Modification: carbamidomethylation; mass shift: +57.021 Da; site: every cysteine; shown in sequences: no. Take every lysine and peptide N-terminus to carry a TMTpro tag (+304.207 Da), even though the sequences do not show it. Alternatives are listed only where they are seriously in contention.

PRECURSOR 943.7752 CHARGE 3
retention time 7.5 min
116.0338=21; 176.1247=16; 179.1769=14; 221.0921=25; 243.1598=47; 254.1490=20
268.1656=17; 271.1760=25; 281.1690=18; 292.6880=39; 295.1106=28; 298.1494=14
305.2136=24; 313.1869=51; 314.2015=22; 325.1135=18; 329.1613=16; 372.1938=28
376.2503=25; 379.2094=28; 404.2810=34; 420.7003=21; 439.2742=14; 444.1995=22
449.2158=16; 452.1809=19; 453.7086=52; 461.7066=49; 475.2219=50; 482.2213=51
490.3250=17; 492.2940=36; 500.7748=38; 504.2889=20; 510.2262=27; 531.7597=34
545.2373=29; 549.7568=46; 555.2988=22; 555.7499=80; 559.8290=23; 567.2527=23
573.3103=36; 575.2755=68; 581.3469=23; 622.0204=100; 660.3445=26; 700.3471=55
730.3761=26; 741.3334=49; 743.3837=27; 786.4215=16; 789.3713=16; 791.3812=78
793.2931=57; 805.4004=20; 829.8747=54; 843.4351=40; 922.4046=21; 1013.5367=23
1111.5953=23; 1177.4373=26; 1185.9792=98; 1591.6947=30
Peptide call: MHSMN[Deamidated]GFMYGNQP[Oxidation]GLTMCK
Match probability: 0.55
Lower-ranked matches: MHSMN[Deamidated]GFM[Oxidation]YGNQPGLTMCK (0.30)
These differ only in where the modification sits.
Source protein: Ceruloplasmin (CP, P00450) | Location: 620-638
Marked peaks for the leading candidate:
| m/z | ion |
|---|---|
| 843.4351 | y4 |
| 1013.5367 | y6 +GL |
| 573.3103 | b2 +MH |
| 660.3445 | b3 +S |
| 791.3812 | b4 +M |
| 453.7086 | b5++ +N[Deamidated] |
| 482.2213 | b6++ +G |
| 555.7499 | b7++ +F |
| 555.2988 | b2-H2O |
| 305.2136 | tag ion |

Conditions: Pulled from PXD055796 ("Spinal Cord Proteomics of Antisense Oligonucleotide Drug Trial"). Derived from Homo sapiens. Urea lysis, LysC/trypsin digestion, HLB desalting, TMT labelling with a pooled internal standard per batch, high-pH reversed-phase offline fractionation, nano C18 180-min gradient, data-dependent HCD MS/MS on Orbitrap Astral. Sample details: run type: fraction series; material: spinal cord tissue; extract: high-pH reversed-phase peptide fraction; fraction: 05. Digest: trypsin. The mass spectrometer used was Orbitrap Astral, with HCD as the fragmentation method.